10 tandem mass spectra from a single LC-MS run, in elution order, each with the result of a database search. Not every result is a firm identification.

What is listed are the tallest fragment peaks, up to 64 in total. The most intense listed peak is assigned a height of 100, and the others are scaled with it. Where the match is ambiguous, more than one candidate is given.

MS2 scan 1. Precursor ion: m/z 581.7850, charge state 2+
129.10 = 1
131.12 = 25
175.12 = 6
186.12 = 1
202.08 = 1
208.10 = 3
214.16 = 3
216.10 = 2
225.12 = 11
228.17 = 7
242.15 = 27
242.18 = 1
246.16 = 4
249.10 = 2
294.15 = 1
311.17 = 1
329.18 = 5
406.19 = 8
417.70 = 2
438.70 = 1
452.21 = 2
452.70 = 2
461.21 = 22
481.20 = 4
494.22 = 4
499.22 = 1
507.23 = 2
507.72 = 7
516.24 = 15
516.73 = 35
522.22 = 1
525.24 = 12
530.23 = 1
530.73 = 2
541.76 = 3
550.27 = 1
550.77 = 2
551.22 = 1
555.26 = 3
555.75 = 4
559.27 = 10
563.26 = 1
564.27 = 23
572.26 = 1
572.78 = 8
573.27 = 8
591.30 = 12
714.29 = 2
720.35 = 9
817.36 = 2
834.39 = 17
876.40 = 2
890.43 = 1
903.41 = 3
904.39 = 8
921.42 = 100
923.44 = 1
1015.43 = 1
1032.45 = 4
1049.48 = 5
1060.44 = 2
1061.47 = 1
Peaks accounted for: {"y(1) +R": 175.12, "y(2) +A": 246.16, "y(3) +C[Carbamidomethyl]": 406.19, "y(4) +K[Carbamidomethyl]": 591.30, "y(5) +E": 720.35, "y(6) +N": 834.39, "y(6)++": 417.70, "y(7) +S": 921.42, "y(7)++": 461.21, "y(8) +Q": 1049.48, "y(8)++": 525.24, "b(2) +LQ": 242.15, "b(3) +S": 329.18, "b(5) +NE": 572.26, "y(6)-NH3": 817.36, "y(7)-H2O": 903.41, "y(7)-NH3": 904.39, "y(7)-H2O++": 452.21, "y(7)-NH3++": 452.70, "y(8)-NH3": 1032.45, "y(8)-H2O++": 516.24, "y(8)-NH3++": 516.73, "b(2)-NH3": 225.12, "b(3)-H2O": 311.17, "a(2)": 214.16, "precursor-H2O++": 572.78, "precursor-NH3++": 573.27, "internal SN": 202.08, "internal QS": 216.10}
Best match: LQSNEK[Carbamidomethyl]C[Carbamidomethyl]AR
Match confidence: probable, 90%
Lower-ranked matches: none
Mass error: -0.5 ppm; Protein: Kallikrein-1E2 (KLK1E2, Q6H321)

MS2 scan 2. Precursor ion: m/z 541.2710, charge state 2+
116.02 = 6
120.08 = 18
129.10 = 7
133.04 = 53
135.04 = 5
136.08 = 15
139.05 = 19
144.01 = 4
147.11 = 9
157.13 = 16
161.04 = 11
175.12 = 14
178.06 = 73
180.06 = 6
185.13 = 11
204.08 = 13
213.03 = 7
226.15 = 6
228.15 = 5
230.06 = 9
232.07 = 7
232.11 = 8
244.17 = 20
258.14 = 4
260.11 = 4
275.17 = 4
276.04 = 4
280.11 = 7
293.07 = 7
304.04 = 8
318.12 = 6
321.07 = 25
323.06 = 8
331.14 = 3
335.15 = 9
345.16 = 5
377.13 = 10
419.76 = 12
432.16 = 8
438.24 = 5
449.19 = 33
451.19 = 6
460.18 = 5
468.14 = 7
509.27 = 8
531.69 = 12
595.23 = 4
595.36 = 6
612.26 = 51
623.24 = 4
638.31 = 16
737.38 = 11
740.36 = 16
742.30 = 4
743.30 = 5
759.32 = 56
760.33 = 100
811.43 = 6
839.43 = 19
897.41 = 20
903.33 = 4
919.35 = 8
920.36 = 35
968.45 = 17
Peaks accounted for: {"y(1) +K": 147.11, "y(2) +Q": 275.17, "y(3) +Y": 438.24, "y(4) +A": 509.27, "y(5) +E": 638.31, "y(6) +V": 737.38, "y(7) +C[Carbamidomethyl]": 897.41, "y(8) +A": 968.45, "b(2) +IA": 185.13, "b(3) +C[Carbamidomethyl]": 345.16, "y(1)-H2O": 129.10, "y(2)-NH3": 258.14, "a(2)": 157.13, "C(cam) immonium": 133.04, "Y immonium": 136.08}
Best match: IAC[Carbamidomethyl]VEAYQK
Match confidence: secure, 99%
Lower-ranked matches: none
Mass error: +0.1 ppm; Protein: Serine peptidase inhibitor, Kunitz type 4 (SPINT4, A0A5F5PRM3)

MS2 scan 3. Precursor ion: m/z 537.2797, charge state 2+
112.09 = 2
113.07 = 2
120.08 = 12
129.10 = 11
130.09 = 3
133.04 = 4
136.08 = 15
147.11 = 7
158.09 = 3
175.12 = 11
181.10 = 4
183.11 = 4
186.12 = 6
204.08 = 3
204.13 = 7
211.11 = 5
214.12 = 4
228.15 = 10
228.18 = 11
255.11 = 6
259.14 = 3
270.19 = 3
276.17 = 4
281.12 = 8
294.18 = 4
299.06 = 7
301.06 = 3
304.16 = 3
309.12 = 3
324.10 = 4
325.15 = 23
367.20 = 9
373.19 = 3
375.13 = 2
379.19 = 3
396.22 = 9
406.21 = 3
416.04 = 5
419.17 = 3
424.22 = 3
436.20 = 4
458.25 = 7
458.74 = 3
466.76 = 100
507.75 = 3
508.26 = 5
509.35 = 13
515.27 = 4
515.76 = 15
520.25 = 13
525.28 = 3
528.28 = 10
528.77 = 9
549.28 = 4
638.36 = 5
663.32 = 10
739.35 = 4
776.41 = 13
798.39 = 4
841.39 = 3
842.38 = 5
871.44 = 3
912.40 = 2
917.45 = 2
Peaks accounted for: {"y(1) +R": 175.12, "y(2) +T": 276.17, "y(3) +C[Carbamidomethyl]": 436.20, "y(4) +L": 549.28, "y(5) +N": 663.32, "y(6) +L": 776.41, "y(7)++ +R": 466.76, "b(4)": 525.28, "b(5) +L": 638.36, "b(6) +C[Carbamidomethyl]": 798.39, "y(1)-NH3": 158.09, "y(2)-NH3": 259.14, "y(3)-NH3": 419.17, "y(7)-NH3++": 458.25, "b(2)-NH3": 281.12, "b(4)-NH3": 508.26, "precursor-H2O++": 528.28, "internal RL": 270.19, "R-NH3 immonium": 112.09, "C(cam) immonium": 133.04}
Best match: [Delta:H(2)C(2)]-DRLNLC[Carbamidomethyl]TR
Match confidence: probable, 85%
Lower-ranked matches: none
Mass error: +0.1 ppm; Protein: Kazal-like domain-containing protein (A0A9L0R9V3)

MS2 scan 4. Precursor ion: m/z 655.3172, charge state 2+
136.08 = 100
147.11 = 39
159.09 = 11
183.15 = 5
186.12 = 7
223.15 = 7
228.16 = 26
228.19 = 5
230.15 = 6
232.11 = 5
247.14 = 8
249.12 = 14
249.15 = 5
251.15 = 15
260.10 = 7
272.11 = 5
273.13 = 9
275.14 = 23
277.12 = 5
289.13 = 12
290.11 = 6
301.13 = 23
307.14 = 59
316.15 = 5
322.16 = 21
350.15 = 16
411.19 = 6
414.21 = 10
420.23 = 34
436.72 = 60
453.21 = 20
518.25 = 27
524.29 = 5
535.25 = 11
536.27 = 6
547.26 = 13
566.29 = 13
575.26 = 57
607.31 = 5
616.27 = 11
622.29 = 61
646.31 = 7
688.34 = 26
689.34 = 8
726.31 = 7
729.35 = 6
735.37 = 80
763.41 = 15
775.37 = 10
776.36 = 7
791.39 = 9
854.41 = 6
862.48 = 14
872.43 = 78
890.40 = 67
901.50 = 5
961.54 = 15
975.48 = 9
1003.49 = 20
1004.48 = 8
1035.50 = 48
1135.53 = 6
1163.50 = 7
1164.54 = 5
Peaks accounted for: {"y(1) +K": 147.11, "y(2) +C[Carbamidomethyl]": 307.14, "y(3) +L": 420.23, "y(4) +D": 535.25, "y(5) +S": 622.29, "y(6) +L": 735.37, "y(7) +H": 872.43, "y(7)++": 436.72, "y(8) +Y": 1035.50, "y(8)++": 518.25, "b(2) +[Formyl]-FV": 275.14, "b(4) +YH": 575.26, "b(5) +L": 688.34, "b(6) +S": 775.37, "b(7) +D": 890.40, "b(8) +L": 1003.49, "y(2)-H2O": 289.13, "y(2)-NH3": 290.11, "a(2)": 247.14, "a(4)": 547.26, "precursor-H2O++": 646.31, "internal HL-CO": 223.15, "internal HL": 251.15, "internal YH-CO": 273.13, "internal YH": 301.13, "internal LSD": 316.15, "internal YHL": 414.21, "internal HLSD": 453.21, "Y immonium": 136.08}
Best match: [Formyl]-FVYHLSDLC[Carbamidomethyl]K
Match confidence: probable, 85%
Lower-ranked matches: none
Mass error: +2.0 ppm

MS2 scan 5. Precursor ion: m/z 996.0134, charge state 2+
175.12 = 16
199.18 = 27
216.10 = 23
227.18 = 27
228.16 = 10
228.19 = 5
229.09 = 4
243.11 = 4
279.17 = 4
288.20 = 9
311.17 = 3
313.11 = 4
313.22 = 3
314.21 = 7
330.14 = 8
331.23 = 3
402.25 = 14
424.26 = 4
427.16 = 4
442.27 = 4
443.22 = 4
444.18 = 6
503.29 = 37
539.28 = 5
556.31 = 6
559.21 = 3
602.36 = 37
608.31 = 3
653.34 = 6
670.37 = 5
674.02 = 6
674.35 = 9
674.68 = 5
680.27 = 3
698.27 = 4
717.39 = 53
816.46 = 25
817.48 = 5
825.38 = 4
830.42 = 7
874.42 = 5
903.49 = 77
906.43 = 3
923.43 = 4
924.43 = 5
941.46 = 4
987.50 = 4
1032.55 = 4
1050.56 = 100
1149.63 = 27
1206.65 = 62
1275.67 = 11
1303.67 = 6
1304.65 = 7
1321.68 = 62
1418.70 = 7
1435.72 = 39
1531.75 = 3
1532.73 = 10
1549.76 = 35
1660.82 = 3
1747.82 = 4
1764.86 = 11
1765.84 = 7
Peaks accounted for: {"y(1) +R": 175.12, "y(2) +L": 288.20, "y(3) +N": 402.25, "y(4) +T": 503.29, "y(5) +V": 602.36, "y(6) +D": 717.39, "y(7) +V": 816.46, "y(8) +S": 903.49, "y(9) +F": 1050.56, "y(10) +V": 1149.63, "y(11) +G": 1206.65, "y(12) +N[Deamidated]": 1321.68, "y(13) +N": 1435.72, "y(14) +N": 1549.76, "y(16) +SQ": 1764.86, "b(2) +IL": 227.18, "b(3) +S": 314.21, "b(4) +Q": 442.27, "b(5) +N": 556.31, "b(9)": 941.46, "y(9)-H2O": 1032.55, "y(12)-H2O": 1303.67, "y(12)-NH3": 1304.65, "y(13)-NH3": 1418.70, "y(14)-H2O": 1531.75, "y(14)-NH3": 1532.73, "y(15)-H2O++": 830.42, "y(16)-NH3": 1747.82, "y(16)-NH3++": 874.42, "b(4)-H2O": 424.26, "b(5)-NH3": 539.28, "b(8)-NH3": 825.38, "b(9)-NH3": 924.43, "a(2)": 199.18, "precursor-NH3++": 987.50, "internal SQ": 216.10, "internal NN": 229.09, "internal QN": 243.11, "internal SQN": 330.14, "internal SQNN": 444.18}
Best match: ILSQNNN[Deamidated]GVFSVDVTNLR
Match confidence: secure, 99%
Lower-ranked matches: none
Mass error: +0.1 ppm; Protein: Polymeric immunoglobulin receptor (PIGR, A0A9L0T780)

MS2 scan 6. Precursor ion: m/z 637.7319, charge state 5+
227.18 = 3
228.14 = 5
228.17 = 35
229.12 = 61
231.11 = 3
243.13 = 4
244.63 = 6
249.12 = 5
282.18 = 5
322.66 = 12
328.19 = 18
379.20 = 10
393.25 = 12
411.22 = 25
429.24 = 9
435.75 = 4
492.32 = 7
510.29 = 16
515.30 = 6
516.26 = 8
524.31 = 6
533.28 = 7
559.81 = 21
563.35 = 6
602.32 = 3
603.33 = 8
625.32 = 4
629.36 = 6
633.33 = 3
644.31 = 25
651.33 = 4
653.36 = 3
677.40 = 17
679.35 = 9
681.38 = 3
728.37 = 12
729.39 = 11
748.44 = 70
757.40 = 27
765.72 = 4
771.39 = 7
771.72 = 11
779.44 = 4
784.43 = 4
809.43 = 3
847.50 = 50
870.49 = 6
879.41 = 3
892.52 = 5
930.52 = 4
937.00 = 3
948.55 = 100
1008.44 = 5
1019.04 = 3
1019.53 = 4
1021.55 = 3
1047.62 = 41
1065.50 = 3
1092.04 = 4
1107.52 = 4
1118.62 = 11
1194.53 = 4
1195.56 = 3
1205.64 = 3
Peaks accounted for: {"y(3) +FVK": 393.25, "y(5) +EE": 651.33, "y(6) +K": 779.44, "y(7) +I": 892.52, "y(8) +E": 1021.55, "y(9) +P": 1118.62, "y(9)++": 559.81, "y(10) +S": 1205.64, "y(10)++": 603.33, "y(16)++": 937.00, "y(17)+++ +Y": 679.35, "y(18)++ +F": 1092.04, "y(18)+++": 728.37, "y(19)+++ +E": 771.39, "b(4)": 516.26, "b(5) +Q": 644.31, "b(5)++": 322.66, "b(6) +L": 757.40, "b(6)++": 379.20, "b(7) +L": 870.49, "b(7)++": 435.75, "y(5)-H2O": 633.33, "y(19)+++ iso1": 771.72}
Best match: DRPFQLLEFYAREPDVSPEIKEEFVK picked at isotope +3
Match confidence: secure, 99%
Lower-ranked matches: none

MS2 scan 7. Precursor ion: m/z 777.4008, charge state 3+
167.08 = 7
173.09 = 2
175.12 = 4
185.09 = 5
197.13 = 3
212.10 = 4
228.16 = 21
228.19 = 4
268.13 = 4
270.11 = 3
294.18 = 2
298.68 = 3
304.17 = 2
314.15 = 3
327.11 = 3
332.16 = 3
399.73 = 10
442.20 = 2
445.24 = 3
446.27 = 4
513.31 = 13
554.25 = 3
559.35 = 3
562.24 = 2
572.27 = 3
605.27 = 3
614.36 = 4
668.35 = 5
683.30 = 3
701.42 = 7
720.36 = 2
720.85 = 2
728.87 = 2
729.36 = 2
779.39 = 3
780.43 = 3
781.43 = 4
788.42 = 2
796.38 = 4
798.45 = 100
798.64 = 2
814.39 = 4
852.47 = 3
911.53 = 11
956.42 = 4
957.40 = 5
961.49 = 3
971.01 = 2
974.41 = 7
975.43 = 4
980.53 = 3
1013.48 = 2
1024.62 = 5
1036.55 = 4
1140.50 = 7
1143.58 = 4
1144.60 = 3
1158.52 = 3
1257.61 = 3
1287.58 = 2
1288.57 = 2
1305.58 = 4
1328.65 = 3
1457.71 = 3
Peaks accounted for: {"y(1) +R": 175.12, "y(5)": 513.31, "y(6) +T": 614.36, "y(8) +PS": 798.45, "y(8)++": 399.73, "y(9) +L": 911.53, "y(10) +L": 1024.62, "b(5)": 572.27, "b(7) +EL": 814.39, "b(10) +C[Carbamidomethyl]PS": 1158.52, "b(11) +F": 1305.58, "y(6)-H2O++": 298.68, "y(8)-NH3": 781.43, "b(5)-H2O": 554.25, "b(6)-H2O": 683.30, "b(7)-H2O": 796.38, "b(8)-H2O": 956.42, "b(8)-NH3": 957.40, "b(10)-H2O": 1140.50, "b(11)-H2O": 1287.58, "internal PS-H2O": 167.08, "internal PS": 185.09, "internal PSF-H2O": 314.15, "internal PSF": 332.16, "internal PSFL": 445.24, "b(11)-H2O iso1": 1288.57}
Best match: ESLNQELC[Carbamidomethyl]PSFLLPSTPALGR picked at isotope +1
Match confidence: secure, 99%
Lower-ranked matches: none
Protein: Choline transporter-like protein (SLC44A4, F6PQH3)

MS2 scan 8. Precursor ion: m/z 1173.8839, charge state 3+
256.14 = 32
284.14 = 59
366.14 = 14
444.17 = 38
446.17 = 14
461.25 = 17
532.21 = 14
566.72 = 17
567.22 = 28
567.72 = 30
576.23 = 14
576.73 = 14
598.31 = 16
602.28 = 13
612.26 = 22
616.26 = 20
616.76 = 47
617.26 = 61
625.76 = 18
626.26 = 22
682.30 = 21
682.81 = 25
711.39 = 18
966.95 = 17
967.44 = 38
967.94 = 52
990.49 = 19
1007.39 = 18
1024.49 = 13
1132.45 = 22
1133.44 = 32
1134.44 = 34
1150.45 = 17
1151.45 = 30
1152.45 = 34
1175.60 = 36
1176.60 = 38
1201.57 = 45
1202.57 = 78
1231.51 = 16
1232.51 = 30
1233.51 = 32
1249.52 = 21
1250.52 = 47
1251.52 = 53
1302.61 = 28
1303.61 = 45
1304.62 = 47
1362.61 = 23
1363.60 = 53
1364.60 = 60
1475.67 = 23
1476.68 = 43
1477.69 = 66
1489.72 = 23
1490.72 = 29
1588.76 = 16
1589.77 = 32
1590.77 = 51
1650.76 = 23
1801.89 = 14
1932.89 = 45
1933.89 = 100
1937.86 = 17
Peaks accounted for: no ion series assigned
Best match: unidentified

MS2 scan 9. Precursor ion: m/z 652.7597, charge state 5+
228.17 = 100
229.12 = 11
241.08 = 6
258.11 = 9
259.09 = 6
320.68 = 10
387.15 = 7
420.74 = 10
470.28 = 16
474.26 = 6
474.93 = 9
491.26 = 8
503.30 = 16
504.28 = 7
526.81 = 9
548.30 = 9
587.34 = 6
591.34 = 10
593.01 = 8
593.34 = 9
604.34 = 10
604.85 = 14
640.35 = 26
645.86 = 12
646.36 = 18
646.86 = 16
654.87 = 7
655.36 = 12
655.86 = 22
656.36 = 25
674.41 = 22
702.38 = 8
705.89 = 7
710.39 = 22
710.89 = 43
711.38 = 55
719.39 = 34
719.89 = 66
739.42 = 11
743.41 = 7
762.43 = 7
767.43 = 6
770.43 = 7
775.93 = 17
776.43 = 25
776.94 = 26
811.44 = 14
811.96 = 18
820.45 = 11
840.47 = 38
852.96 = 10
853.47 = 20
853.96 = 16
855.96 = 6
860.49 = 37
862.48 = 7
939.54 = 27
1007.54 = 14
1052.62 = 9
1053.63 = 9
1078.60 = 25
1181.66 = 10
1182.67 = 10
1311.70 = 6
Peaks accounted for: {"y(4)": 503.30, "y(5) +H": 640.35, "y(5)++": 320.68, "y(6) +V": 739.42, "y(7) +T": 840.47, "y(7)++": 420.74, "y(8) +V": 939.54, "y(8)++": 470.28, "y(9) +I": 1052.62, "y(9)++": 526.81, "y(10) +E": 1181.66, "y(10)++": 591.34, "y(11)++ +E": 655.86, "y(12)++ +Q": 719.89, "b(7)": 743.41, "b(9)++ +HT": 491.26, "b(11)++ +LL": 604.34, "b(12)++ +T": 654.87, "b(13)++ +E": 719.39, "b(14)++ +L": 775.93, "b(15)++ +A": 811.44, "y(11)-H2O++": 646.86, "y(12)-NH3++": 711.38, "b(12)-H2O++": 645.86, "b(12)-NH3++": 646.36, "b(13)-H2O++": 710.39, "b(13)-NH3++": 710.89, "b(14)-NH3++": 767.43, "b(16)-H2O++": 852.96, "b(16)-NH3++": 853.47, "internal EE-H2O": 241.08, "internal QE": 258.11, "internal EE": 259.09, "internal QEE": 387.15, "b(11)++ iso1": 604.85, "y(11)++ iso1": 656.36, "b(14)++ iso1": 776.43, "b(14)++ iso2": 776.94, "y(9) iso1": 1053.63, "y(10) iso1": 1182.67}
Best match: KPASVPYHTLLTELATVQEEIVTVHNTLR
Match confidence: secure, 99%
Lower-ranked matches: none
Mass error: +0.3 ppm; Protein: Cysteine rich secretory protein 1 (CRISP1, A0A9R1SSQ2)

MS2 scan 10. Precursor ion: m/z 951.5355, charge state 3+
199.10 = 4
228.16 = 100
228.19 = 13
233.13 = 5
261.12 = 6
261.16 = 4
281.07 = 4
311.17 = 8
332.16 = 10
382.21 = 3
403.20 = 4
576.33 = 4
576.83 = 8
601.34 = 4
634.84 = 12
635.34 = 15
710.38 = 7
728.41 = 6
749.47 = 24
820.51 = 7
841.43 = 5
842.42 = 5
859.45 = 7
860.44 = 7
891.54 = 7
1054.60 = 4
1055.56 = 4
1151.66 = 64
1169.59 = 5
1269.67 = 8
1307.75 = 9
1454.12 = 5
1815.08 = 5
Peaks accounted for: {"y(7)": 749.47, "y(8) +A": 820.51, "y(9) +A": 891.54, "y(10) +Y": 1054.60, "y(11) +P": 1151.66, "y(11)++": 576.33, "y(13) +GV": 1307.75, "b(4)-H2O": 382.21, "b(8)-H2O": 710.38, "b(9)-H2O": 841.43, "b(9)-NH3": 842.42, "internal PYA": 332.16, "internal PYAA": 403.20, "y(11)++ iso1": 576.83}
Best match: QATVLGSAMP[Oxidation]VNVFLGVPYAAPPLGPLR picked at isotope +1
Match confidence: probable, 85%
Lower-ranked matches: none
Protein: Carboxylic ester hydrolase (CES5A, F7C7A8)

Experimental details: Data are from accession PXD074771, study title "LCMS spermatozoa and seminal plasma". Organism of origin: Equus caballus. Recorded for this sample: material: seminal plasma. Enzymatic digestion was performed using trypsin. Run on Q Exactive HF, fragmented with HCD.